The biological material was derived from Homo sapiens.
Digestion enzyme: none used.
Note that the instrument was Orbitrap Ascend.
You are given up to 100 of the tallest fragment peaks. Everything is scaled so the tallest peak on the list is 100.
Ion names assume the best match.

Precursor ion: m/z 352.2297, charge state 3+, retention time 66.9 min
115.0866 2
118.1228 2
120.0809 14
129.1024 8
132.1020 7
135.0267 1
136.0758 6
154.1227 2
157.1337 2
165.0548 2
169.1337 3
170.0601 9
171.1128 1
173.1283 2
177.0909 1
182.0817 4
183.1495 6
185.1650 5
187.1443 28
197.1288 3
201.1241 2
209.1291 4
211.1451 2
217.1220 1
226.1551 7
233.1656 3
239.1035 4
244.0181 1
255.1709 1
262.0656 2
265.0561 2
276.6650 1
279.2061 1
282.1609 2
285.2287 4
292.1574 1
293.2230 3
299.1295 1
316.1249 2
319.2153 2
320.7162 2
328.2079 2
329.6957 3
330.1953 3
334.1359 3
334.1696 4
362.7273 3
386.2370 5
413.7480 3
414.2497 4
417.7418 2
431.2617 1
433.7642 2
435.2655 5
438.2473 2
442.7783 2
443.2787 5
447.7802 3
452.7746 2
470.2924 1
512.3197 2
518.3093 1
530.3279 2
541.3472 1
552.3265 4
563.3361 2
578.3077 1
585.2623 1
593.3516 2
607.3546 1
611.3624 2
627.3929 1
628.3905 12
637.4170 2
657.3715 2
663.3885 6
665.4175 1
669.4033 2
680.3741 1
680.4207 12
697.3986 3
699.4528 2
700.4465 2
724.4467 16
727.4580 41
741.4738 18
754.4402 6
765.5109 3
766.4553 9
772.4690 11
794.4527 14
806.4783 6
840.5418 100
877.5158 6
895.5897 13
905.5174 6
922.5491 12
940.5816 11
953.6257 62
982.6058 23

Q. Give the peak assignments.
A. 187.14 (a(2)), 197.13 (b(2)-H2O), 727.46 (y(6)), 840.54 (y(7)), 953.63 (y(8))

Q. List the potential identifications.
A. TLLPLVSRR
Confidence: 0.95
Alternative assignments: none found

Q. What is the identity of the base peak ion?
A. m/z: 840.5418 | Ion: y(7) | Description: the last 7 residues (LPLVSRR), charge 1+

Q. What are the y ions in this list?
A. y6, y7 and y8.

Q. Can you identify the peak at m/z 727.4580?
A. It is y(6) at m/z 727.4580: the last 6 residues (PLVSRR), charge 1+.